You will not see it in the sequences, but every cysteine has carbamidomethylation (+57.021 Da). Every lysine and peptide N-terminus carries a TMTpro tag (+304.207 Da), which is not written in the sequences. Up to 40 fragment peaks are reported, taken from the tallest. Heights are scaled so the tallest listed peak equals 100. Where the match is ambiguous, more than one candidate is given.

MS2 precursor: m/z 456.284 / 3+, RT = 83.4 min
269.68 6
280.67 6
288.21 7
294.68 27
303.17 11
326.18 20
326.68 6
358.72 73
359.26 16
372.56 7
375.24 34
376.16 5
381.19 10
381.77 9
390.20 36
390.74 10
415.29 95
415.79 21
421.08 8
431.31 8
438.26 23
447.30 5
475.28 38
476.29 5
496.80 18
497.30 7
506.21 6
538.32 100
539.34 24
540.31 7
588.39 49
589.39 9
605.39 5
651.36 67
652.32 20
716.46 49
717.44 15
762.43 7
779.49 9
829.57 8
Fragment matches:
288.21 y2
375.24 y3
538.32 y4
269.68 y4(2+)
651.36 y5
326.18 y5(2+)
779.49 y6
390.20 y6(2+)
588.39 b3
294.68 b3(2+)
716.46 b4
358.72 b4(2+)
829.57 b5
415.29 b5(2+)
496.80 b6(2+)
762.43 y6-NH3
381.19 y6-H2O(2+)
438.26 y7-NH3(2+) or y7-H2O(2+)
475.28 b2 or y8(2+)
376.16 y3 M+1
539.34 y4 M+1
589.39 b3 M+1
652.32 y5 M+1
717.44 b4 M+1
Likeliest peptide: LGIQLYSLR
Estimated confidence: almost certain
Modified residues: only the fixed ones | Chemical formula: C57[13C]7H108N14[15N]2O16 | Monoisotopic mass: 1365.8305 Da | Explained intensity: 85% | Stretches of unproven order: L1-I3, L8-R9

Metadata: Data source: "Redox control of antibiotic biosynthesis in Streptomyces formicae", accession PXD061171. Sample from Streptomyces formicae. The sample was digested using trypsin. Fragmentation: CID; instrument: Orbitrap Eclipse. MS2 resolution: low (0.5 m/z tolerance).